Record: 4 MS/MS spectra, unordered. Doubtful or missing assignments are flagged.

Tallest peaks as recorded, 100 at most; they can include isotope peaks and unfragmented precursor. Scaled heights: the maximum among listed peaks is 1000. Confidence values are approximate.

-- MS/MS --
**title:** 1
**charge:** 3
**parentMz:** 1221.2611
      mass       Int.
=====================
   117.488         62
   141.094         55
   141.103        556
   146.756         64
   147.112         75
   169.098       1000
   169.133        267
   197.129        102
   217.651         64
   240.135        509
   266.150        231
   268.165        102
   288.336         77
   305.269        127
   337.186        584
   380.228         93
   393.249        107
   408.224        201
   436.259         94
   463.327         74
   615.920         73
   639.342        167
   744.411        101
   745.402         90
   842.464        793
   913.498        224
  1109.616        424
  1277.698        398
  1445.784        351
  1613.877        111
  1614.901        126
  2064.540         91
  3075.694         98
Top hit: unidentified

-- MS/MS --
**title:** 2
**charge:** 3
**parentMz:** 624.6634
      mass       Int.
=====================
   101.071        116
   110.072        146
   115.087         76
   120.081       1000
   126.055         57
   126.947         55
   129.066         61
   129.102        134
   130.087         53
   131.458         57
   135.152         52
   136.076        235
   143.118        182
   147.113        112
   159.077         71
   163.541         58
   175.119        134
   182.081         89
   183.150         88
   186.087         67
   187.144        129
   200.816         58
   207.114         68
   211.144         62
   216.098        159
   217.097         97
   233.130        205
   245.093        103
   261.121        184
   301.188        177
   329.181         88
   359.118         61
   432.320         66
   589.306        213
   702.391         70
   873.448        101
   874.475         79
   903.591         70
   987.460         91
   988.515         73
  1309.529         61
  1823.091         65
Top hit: unknown

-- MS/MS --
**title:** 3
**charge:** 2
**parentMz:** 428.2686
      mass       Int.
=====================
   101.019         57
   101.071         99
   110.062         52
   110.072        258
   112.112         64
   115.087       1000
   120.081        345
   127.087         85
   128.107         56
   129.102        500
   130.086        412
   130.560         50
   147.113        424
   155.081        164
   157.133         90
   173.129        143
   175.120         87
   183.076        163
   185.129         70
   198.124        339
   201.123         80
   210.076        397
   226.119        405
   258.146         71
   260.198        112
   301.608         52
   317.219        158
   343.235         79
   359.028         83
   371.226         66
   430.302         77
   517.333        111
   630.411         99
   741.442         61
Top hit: GVTLAPGLK
Match confidence: moderate, 70%
Annotated peaks: 129.10 [a2] | 130.09 [y1-NH3] | 147.11 [y1] | 226.12 [APG internal] | 258.15 [b3] | 260.20 [y2] | 317.22 [y3] | 343.24 [a4] | 371.23 [b4]

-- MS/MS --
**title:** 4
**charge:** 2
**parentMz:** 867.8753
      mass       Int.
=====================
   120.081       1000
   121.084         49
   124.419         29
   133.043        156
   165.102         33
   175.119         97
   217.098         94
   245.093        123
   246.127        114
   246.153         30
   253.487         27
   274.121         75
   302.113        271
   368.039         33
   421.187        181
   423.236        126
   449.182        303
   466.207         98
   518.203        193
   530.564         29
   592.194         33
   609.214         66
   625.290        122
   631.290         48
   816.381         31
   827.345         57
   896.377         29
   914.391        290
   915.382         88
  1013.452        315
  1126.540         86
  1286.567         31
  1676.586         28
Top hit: none found

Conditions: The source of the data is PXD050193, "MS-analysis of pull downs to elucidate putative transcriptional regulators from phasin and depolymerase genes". Biological source: Cupriavidus necator H16. The enzyme used for digestion was trypsin. Tandem mass spectra were obtained on Q Exactive HF. Charge deconvolution was applied to those fragments whose charge was readable.